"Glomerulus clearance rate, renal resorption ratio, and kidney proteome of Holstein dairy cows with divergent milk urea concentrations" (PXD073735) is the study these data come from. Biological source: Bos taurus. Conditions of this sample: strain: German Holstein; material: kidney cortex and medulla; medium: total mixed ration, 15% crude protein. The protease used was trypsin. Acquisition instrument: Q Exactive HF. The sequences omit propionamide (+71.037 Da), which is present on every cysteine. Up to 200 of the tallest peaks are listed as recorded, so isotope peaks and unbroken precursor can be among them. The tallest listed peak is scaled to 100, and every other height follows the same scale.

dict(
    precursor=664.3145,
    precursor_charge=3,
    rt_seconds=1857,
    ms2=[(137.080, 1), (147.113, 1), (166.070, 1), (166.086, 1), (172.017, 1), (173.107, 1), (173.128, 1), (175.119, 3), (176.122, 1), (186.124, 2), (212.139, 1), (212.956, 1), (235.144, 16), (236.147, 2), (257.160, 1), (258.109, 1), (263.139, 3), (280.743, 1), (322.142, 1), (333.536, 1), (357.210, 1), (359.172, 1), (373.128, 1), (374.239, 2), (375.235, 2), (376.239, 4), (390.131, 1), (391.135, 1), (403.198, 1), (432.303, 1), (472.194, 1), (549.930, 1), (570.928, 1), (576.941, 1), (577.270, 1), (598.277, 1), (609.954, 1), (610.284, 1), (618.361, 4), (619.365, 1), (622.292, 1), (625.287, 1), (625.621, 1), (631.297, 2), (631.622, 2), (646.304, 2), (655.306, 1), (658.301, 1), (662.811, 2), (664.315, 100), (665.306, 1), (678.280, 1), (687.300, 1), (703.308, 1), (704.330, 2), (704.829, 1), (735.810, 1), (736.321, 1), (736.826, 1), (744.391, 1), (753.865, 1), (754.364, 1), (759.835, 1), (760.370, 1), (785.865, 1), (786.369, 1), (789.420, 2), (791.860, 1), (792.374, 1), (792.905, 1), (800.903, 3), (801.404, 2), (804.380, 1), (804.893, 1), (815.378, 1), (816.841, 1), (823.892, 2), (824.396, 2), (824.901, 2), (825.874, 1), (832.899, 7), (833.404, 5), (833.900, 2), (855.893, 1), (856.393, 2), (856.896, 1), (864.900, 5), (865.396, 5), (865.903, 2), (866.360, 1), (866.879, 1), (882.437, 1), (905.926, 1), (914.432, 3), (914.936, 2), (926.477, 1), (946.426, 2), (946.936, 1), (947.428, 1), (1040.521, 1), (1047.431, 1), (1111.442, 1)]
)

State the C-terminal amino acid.
That is lysine (K).

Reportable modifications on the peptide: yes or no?
Yes, this peptide carries oxidation on M6 and oxidation on M8.

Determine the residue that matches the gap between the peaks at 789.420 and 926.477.
The observed gap, 137.057, agrees with the residue mass of histidine (H), 137.059.

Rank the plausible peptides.
VYGTVM(ox)HM(ox)NHGNPFNLK
Match confidence: 99%

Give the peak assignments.
prec+++: 664.32
a2+: 235.14
y15-CH4SO++: 832.90
y15-CH4SO++ M+1: 833.40
y15++ M+1: 865.40
y15++: 864.90
y5+: 618.36
b2+: 263.14
y16-CH4SO++: 914.43
y7+: 789.42
y15-NH3++: 856.39
y16++: 946.43
y12-CH4SO++: 704.33
y16-CH4SO++ M+1: 914.94
a2+ M+1: 236.15
y3+: 374.24
y15-CH4SO++ M+2: 833.90
y15++ M+2: 865.90
y9+: 1040.52
y16++ M+1: 946.94
y13-CH4SO++: 753.87
y12-CH4SO++ M+1: 704.83
y1+: 147.11
y13-CH4SO++ M+1: 754.36
y12++ M+1: 736.83
b12++: 687.30
y5+ M+1: 619.37
b13++: 735.81
prec-H2O+++: 658.30
y12++: 736.32
y15-NH3++ M+1: 856.90
y8+: 926.48
y15-H2O++: 855.89
b7+: 804.38
internal-NPF: 359.17
b15++: 866.36
b4-H2O+: 403.20
b9-H2O+: 1047.43
y13++: 785.87
b12-H2O++: 678.28
y13++ M+1: 786.37
y3-NH3+: 357.21

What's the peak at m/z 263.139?
It is b2+ at m/z 263.139: the first 2 residues (VY), charge 1+.

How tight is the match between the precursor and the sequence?
Expected m/z 664.3136; deviation +1.4 ppm.

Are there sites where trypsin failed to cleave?
Zero missed sites.